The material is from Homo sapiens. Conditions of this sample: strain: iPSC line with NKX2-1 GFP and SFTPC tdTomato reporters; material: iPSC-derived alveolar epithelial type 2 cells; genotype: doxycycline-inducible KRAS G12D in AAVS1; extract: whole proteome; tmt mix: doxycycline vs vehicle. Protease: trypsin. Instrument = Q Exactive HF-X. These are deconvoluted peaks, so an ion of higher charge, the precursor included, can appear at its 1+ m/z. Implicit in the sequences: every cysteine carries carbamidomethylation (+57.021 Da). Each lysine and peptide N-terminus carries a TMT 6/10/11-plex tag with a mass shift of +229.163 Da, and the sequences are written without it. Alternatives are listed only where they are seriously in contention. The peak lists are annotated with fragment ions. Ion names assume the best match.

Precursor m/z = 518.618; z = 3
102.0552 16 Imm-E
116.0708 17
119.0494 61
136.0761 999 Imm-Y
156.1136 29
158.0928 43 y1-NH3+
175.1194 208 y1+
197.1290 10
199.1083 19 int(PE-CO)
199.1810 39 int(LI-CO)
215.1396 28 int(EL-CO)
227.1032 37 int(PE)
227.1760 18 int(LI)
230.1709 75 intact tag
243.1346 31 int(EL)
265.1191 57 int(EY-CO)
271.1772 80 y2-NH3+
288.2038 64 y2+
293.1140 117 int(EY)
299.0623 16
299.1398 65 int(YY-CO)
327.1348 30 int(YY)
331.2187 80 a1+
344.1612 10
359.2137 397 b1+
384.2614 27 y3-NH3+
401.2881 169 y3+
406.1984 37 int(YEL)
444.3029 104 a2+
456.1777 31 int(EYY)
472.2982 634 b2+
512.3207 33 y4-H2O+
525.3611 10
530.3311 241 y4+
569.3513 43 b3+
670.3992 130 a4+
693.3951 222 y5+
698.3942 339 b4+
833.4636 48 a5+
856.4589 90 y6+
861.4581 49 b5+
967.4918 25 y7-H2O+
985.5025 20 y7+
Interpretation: ELPEYYELIR, probability 99%
Modified residues: only the fixed ones; Elemental formula: C70[13C]4H113N14[15N]O21; Explained intensity: 97%; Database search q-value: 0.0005; Neutral mass: 1552.832 Da